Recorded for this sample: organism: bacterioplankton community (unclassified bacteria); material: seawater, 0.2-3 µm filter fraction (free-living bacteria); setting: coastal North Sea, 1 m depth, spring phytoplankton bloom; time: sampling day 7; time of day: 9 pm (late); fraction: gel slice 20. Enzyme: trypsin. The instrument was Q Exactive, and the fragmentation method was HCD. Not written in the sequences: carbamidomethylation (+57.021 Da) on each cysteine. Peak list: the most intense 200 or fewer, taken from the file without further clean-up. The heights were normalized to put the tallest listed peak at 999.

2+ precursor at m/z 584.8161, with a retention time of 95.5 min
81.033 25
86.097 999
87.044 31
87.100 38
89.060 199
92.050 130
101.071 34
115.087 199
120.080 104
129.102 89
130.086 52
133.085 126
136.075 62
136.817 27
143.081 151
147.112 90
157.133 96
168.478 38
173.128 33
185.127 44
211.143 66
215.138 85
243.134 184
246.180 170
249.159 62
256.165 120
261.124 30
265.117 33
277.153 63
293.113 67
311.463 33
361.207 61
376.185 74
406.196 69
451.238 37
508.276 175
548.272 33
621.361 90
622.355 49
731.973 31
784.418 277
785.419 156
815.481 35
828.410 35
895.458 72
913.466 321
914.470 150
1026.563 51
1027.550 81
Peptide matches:
- AAIEYLFDVK: 99%
PTMs: none | Formula: C56H85N11O16 | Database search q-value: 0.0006 | Precursor neutral mass: 1167.618 Da
Peak annotations: {"86.097": "Imm-L/I", "87.100": "Imm-L/I isotope", "115.087": "a(2)", "120.080": "Imm-F", "129.102": "y(1)-H2O", "130.086": "y(1)-NH3", "136.075": "Imm-Y", "143.081": "b(2)", "147.112": "y(1)", "157.133": "AI-CO internal", "185.127": "AI internal", "215.138": "IE-CO internal", "243.134": "IE internal", "246.180": "y(2)", "249.159": "YL-CO internal", "256.165": "b(3)", "265.117": "EY-CO internal", "277.153": "YL internal", "293.113": "EY internal", "361.207": "y(3)", "376.185": "LFD internal", "406.196": "IEY internal", "508.276": "y(4)", "548.272": "b(5)", "621.361": "y(5)", "784.418": "y(6)", "785.419": "y(6) isotope", "895.458": "y(7)-H2O", "913.466": "y(7)", "914.470": "y(7) isotope"}